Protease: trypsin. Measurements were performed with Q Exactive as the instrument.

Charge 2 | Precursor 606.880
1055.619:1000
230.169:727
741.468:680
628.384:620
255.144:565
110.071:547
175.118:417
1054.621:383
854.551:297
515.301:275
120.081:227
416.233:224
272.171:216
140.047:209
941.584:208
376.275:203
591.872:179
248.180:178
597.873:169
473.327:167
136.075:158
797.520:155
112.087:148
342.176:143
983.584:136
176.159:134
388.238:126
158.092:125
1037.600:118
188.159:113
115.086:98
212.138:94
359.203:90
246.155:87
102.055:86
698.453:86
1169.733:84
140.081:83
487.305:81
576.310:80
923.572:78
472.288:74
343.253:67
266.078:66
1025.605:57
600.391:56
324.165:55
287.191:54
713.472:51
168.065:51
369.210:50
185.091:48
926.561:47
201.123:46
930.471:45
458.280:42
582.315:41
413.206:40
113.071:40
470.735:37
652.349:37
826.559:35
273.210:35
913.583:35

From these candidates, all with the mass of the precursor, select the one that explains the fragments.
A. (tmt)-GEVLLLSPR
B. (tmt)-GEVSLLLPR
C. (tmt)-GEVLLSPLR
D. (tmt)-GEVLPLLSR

Answer: A
Ion types: b and y; matched: 14 for A, 9 for B, 10 for C and 8 for D.

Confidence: 0.99
Ions assigned: [(102.055, "immonium E"), (112.087, "immonium R-NH3"), (158.092, "y1-NH3"), (175.118, "y1"), (185.091, "internal SP"), (201.123, "internal LS"), (230.169, "intact tag"), (255.144, "y2-NH3"), (272.171, "y2"), (287.191, "b1"), (342.176, "y3-NH3"), (359.203, "y3"), (388.238, "a2"), (416.233, "b2"), (472.288, "y4"), (487.305, "a3"), (515.301, "b3"), (597.873, "precursor-H2O++"), (600.391, "a4"), (628.384, "b4"), (698.453, "y6"), (713.472, "a5"), (741.468, "b5"), (797.520, "y7"), (826.559, "a6"), (854.551, "b6"), (913.583, "a7"), (923.572, "b7-H2O"), (926.561, "y8"), (941.584, "b7")]